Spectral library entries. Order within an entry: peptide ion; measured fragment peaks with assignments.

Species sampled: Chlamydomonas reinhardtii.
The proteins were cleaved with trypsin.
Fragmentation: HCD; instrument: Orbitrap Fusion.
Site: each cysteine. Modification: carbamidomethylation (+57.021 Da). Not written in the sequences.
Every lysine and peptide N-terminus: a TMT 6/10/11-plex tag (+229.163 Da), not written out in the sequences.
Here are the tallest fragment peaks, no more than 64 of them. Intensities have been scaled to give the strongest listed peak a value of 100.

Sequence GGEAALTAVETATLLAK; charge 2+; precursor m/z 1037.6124
115.288; 30
115.298; 16
115.343; 36
115.400; 13
173.469; 72
227.102; 18
230.170; 75 intact tag
326.170; 13
376.277; 90 y1+
441.744; 17
445.262; 15 a3+
447.313; 86 y2+
473.255; 57 b3+
516.300; 13 a4+
544.290; 44 b4+
560.399; 50 y3+
564.808; 13
587.328; 13
615.331; 100 b5+
673.484; 37 y4+
701.383; 15
725.384; 33
728.418; 86 b6+
745.385; 53
774.531; 41 y5+
785.436; 16
816.428; 31
824.454; 46
829.463; 65 b7+
830.477; 14
845.570; 37 y6+
882.505; 18 b8-H2O+
900.499; 59 b8+
917.466; 29
923.053; 13
923.523; 74
946.619; 48 y7+
960.551; 14
999.574; 79 b9+
1015.613; 28
1016.109; 44
1018.518; 35
1028.599; 76 p-H2O++
1029.114; 62 p-NH3++
1075.646; 66 y8+
1128.607; 65 b10+
1174.726; 43 y9+
1188.631; 23
1229.646; 18 b11+
1245.774; 49 y10+
1275.661; 18
1282.682; 27 b12-H2O+
1300.711; 26 b12+
1346.799; 51 y11+
1362.772; 14
1383.733; 14 b13-H2O+
1401.739; 28 b13+
1459.893; 30 y12+
1460.859; 20
1496.813; 18 b14-H2O+
1530.964; 17
1601.924; 12
1627.911; 15 b15+
1628.900; 22
Probability: 99%